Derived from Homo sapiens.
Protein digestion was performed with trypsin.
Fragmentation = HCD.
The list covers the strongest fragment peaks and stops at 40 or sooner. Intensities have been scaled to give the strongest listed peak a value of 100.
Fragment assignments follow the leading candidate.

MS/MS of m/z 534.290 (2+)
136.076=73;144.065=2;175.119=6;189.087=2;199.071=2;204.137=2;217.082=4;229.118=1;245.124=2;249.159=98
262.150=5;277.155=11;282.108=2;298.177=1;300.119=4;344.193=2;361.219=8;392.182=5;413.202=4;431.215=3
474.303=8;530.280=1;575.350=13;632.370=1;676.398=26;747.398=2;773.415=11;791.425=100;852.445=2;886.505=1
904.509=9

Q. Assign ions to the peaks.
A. y1 (175.12), y2 (262.15), y3 (361.22), y4 (474.30), y5 (575.35), y6 (676.40), y7 (791.43), y8 (904.51), b2 (277.16), b3 (392.18), y2-17 (245.12), y3-17 (344.19), y7-18 (773.42), y8-18 (886.51), a2 (249.16), N[+0.9840]T-28 internal (189.09), N[+0.9840]T-18 internal (199.07), N[+0.9840]T internal (217.08), IN[+0.9840] internal (229.12), IN[+0.9840]TT internal (431.22), imm Y (136.08)

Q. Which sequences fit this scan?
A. YIN[+0.9840]TTLVSR
Confidence: confident

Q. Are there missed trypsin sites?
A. The peptide contains none.

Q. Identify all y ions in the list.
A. y1, y2, y3, y4, y5, y6, y7 and y8.

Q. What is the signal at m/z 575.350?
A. The signal at m/z 575.350 is annotated y5: the last 5 residues (TLVSR), charge 1+.